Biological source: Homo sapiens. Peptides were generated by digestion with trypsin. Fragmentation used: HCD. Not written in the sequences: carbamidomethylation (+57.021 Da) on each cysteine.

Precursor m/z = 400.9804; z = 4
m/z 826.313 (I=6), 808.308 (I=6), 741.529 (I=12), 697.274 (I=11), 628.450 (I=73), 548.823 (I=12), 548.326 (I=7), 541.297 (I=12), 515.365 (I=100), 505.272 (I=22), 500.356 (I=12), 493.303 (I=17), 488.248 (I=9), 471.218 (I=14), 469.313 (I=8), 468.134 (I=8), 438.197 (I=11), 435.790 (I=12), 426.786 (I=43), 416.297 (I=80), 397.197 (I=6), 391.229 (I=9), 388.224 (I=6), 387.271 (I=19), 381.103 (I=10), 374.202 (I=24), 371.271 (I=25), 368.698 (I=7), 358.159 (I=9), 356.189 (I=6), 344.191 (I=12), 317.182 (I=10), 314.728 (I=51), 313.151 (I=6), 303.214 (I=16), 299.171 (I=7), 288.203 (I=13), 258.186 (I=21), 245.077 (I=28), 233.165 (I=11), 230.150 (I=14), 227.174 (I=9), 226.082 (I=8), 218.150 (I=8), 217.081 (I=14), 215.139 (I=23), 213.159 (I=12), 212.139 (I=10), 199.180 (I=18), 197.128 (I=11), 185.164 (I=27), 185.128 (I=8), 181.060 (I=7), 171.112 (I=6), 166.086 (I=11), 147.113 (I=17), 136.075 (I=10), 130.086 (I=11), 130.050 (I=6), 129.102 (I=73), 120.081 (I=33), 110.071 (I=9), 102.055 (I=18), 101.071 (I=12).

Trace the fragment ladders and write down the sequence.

The precursor appears at m/z 400.9804 with charge 4+; its neutral mass is 1599.892 Da.

y ions, from the C-terminus, starting at water plus a proton (19.018):
y1 147.113: +128.095 = K
y2 303.214: +156.101 = R
y3 416.297: +113.083 = L/I
y4 515.365: +99.068 = V
y5 628.450: +113.085 = L/I
y6 741.529: +113.079 = L/I
From the final y ion to the full peptide (MH+): 859.37 = residues left unassigned

From the N-terminus, the b series, with one proton (1.007) as its origin:
b2 230.150: +229.143 = a gap consistent with K + T
b3 317.182: +87.032 = S
b4 374.202: +57.020 = G
b5 488.248: +114.046 = N

Between the cleavages of b 488.248 and y 741.529, by the precursor mass: 372.13 = residues left unassigned

So far the sequence reads (229.143 Da)SGN(372.13 Da)LLVLRK, with masses in place of the unread parts. Each L may be isoleucine.

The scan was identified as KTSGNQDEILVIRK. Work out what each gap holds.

- KT: calculated 229.143, observed 229.143
- QDE: calculated 372.128, observed 372.13
Total: 1599.894 Da calculated, 1599.892 Da from the precursor.

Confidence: 0.99
Peak identities:
- Q immonium, 101.071
- E immonium, 102.055
- y1-H2O, 129.102
- y1-NH3, 130.086
- y1, 147.113
- internal LV-CO, 185.164
- internal IL-CO, 199.180
- b2-H2O, 212.139
- internal LV, 213.159
- internal DE-CO, 217.081
- internal IL, 227.174
- b2, 230.150
- internal DE, 245.077
- y4++, 258.186
- b3-H2O, 299.171
- y2, 303.214
- y5++, 314.728
- b3, 317.182
- b4-H2O, 356.189
- internal DEI, 358.159
- y6++, 371.271
- b4, 374.202
- y3, 416.297
- y7-H2O++, 426.786
- y7++, 435.790
- b5-NH3, 471.218
- b5, 488.248
- y8++, 493.303
- y4, 515.365
- y9-H2O++, 548.326
- y9-NH3++, 548.823
- y5, 628.450
- y6, 741.529